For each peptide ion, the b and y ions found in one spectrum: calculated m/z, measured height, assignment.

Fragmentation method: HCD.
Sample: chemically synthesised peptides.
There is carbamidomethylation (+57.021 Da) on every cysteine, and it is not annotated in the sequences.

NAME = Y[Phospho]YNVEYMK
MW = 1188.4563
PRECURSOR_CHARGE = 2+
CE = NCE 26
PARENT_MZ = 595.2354
m/z,I(rel),assignment
783.371,1.000,y6
570.259,0.530,y4
669.328,0.400,y5
147.113,0.360,y1
441.217,0.240,y3
407.100,0.210,b2
278.153,0.190,y2
946.434,0.190,y7
620.212,0.150,b4
521.143,0.120,b3
473.721,0.060,y7^2
$$$$

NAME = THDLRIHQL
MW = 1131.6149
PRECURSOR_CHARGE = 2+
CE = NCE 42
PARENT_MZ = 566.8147
m/z,I(rel),assignment
239.114,1.000,b2
894.516,0.690,y7
779.489,0.480,y6
623.326,0.340,b5
354.141,0.300,b3
666.405,0.220,y5
397.219,0.180,y3
132.102,0.150,y1
736.410,0.120,b6
437.238,0.110,b7^2
873.469,0.110,b7
260.160,0.090,y2
312.167,0.080,b5^2
$$$$

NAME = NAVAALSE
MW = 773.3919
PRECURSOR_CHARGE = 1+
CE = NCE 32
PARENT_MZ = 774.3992
m/z,I(rel),assignment
285.156,1.000,b3
356.193,0.690,b4
427.230,0.690,b5
186.087,0.460,b2
235.092,0.300,y2
540.314,0.130,b6
348.177,0.080,y3
490.251,0.050,y5
627.346,0.050,b7
148.060,0.030,y1
419.214,0.020,y4
$$$$

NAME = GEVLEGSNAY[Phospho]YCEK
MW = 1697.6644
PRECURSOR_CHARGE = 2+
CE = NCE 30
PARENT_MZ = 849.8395
m/z,I(rel),assignment
286.140,1.000,b3
1171.413,0.970,y9
187.071,0.650,b2
842.279,0.460,y5
599.249,0.430,y4
913.316,0.390,y6
1027.359,0.380,y7
1114.391,0.350,y8
1300.455,0.330,y10
436.186,0.310,y3
399.224,0.290,b4
1413.539,0.290,y11
276.155,0.080,y2
$$$$

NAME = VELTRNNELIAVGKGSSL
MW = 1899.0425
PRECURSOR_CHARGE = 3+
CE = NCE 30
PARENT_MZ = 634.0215
m/z,I(rel),assignment
718.409,1.000,y8
548.304,0.780,y6
647.372,0.570,y7
1069.564,0.570,b9
956.480,0.550,b8
478.743,0.500,b8^2
229.118,0.430,b2
831.493,0.370,y9
836.473,0.210,y16^2
535.285,0.200,b9^2
841.465,0.130,b16^2
491.282,0.120,y5
132.102,0.110,y1
827.437,0.090,b7
1182.648,0.080,b10
779.931,0.070,y15^2
1253.685,0.070,b11
414.222,0.050,b7^2
944.578,0.050,y10
219.134,0.040,y2
324.190,0.040,y7^2
342.202,0.040,b3
591.828,0.040,b10^2
900.994,0.040,y17^2
713.394,0.030,b6
416.250,0.020,y9^2
627.346,0.020,b11^2
$$$$

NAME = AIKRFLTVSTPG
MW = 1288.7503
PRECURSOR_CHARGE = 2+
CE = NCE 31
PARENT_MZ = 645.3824
m/z,I(rel),assignment
173.092,1.000,y2
1117.673,0.300,b10
929.593,0.110,b8
274.140,0.100,y3
559.340,0.090,b10^2
1016.625,0.080,b9
729.477,0.040,b6
185.128,0.030,b2
465.300,0.030,b8^2
508.816,0.030,b9^2
830.525,0.020,b7
415.766,0.010,b7^2
$$$$

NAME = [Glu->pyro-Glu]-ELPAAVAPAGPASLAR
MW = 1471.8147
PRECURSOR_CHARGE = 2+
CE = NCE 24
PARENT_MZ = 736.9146
m/z,I(rel),assignment
839.473,1.000,y9
910.510,0.830,y10
464.250,0.780,b5
563.319,0.590,b6
393.213,0.270,b4
634.356,0.230,b7
624.857,0.220,y14^2
1009.579,0.150,y11
455.759,0.060,y10^2
322.176,0.050,b3
420.240,0.050,y9^2
671.383,0.050,y7
614.362,0.030,y6
1080.616,0.030,y12
742.421,0.020,y8
175.119,0.010,y1
$$$$

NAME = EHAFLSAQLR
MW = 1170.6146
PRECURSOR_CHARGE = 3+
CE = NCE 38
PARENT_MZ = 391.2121
m/z,I(rel),assignment
338.146,1.000,b3
267.109,0.720,b2
175.119,0.540,y1
416.262,0.450,y3
487.299,0.400,y4
574.331,0.400,y5
288.203,0.300,y2
485.214,0.200,b4
598.298,0.040,b5
$$$$

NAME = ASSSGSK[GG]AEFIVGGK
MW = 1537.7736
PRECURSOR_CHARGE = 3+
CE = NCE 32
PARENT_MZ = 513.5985
m/z,I(rel),assignment
261.156,1.000,y3
360.224,0.890,y4
820.456,0.600,y8
620.377,0.520,y6
749.419,0.450,y7
131.081,0.420,y3^2
473.308,0.420,y5
159.076,0.380,b2
147.113,0.290,y1
204.134,0.230,y2
647.344,0.200,y12^2
690.859,0.180,y13^2
734.376,0.150,y14^2
575.317,0.130,y10^2
603.828,0.120,y11^2
531.801,0.080,y9^2
1062.594,0.080,y9
1066.480,0.070,b10
790.369,0.060,b8
719.332,0.050,b7
$$$$

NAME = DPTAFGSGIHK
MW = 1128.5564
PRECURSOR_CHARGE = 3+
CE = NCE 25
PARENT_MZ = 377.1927
m/z,I(rel),assignment
598.331,1.000,y6
745.399,0.840,y7
373.203,0.800,y7^2
454.277,0.520,y4
284.172,0.410,y2
299.669,0.410,y6^2
541.309,0.360,y5
213.087,0.350,b2
271.158,0.320,y5^2
459.246,0.310,y9^2
408.722,0.250,y8^2
147.113,0.230,y1
816.436,0.210,y8
227.642,0.160,y4^2
314.135,0.100,b3
385.172,0.100,b4
507.772,0.100,y10^2
397.256,0.090,y3
589.262,0.070,b6
199.132,0.050,y3^2
532.240,0.050,b5
$$$$

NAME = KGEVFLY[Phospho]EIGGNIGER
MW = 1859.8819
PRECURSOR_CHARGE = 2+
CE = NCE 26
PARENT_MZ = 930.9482
m/z,I(rel),assignment
702.353,1.000,y7
1447.662,0.990,y12
414.235,0.960,b4
1187.509,0.880,y10
1300.593,0.750,y11
1159.543,0.530,b9
674.387,0.520,b6
815.437,0.500,y8
944.480,0.490,y9
561.303,0.450,b5
645.331,0.390,y6
361.183,0.350,y3
1046.459,0.330,b8
175.119,0.310,y1
917.417,0.290,b7
1546.730,0.280,y13
315.166,0.270,b3
1387.629,0.170,b12
474.267,0.160,y4
1500.713,0.160,b13
866.901,0.150,y15^2
588.310,0.080,y5
186.124,0.070,b2
1686.777,0.070,b15
1732.794,0.070,y15
724.334,0.060,y12^2
1216.565,0.060,b10
1273.586,0.060,b11
838.390,0.040,y14^2
$$$$

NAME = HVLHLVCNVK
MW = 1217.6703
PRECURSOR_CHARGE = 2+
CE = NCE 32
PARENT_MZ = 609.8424
m/z,I(rel),assignment
982.550,1.000,y8
237.135,0.870,b2
147.113,0.500,y1
869.466,0.460,y7
487.255,0.420,b8^2
350.219,0.290,b3
732.407,0.290,y6
619.323,0.270,y5
520.255,0.220,y4
430.234,0.160,b7^2
541.313,0.130,y9^2
699.430,0.130,b6
1081.619,0.130,y9
973.504,0.120,b8
246.181,0.090,y2
435.237,0.090,y7^2
300.684,0.080,b5^2
$$$$

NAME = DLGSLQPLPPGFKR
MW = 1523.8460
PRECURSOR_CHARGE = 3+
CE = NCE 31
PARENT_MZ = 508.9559
m/z,I(rel),assignment
701.409,1.000,y6
911.546,0.810,y8
351.208,0.610,y6^2
604.357,0.260,y5
229.118,0.220,b2
456.277,0.130,y8^2
648.875,0.120,y12^2
614.314,0.110,b6
286.140,0.090,b3
175.119,0.070,y1
302.682,0.070,y5^2
814.493,0.070,y7
373.172,0.060,b4
486.256,0.050,b5
507.304,0.040,y4
711.367,0.020,b7
1039.605,0.020,y9
$$$$

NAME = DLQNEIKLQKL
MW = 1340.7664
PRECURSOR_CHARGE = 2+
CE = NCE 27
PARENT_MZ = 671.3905
m/z,I(rel),assignment
260.197,1.000,y2
557.335,0.760,y9^2
985.604,0.620,y8
600.262,0.560,b5
1082.584,0.560,b9
629.434,0.470,y5
229.118,0.440,b2
357.177,0.430,b3
613.877,0.420,y10^2
742.519,0.400,y6
501.340,0.320,y4
713.346,0.260,b6
954.525,0.260,b8
388.255,0.210,y3
871.561,0.200,y7
1113.663,0.160,y9
471.220,0.150,b4
605.843,0.150,b10^2
493.306,0.080,y8^2
541.796,0.040,b9^2
841.441,0.040,b7
132.102,0.030,y1
421.224,0.010,b7^2
$$$$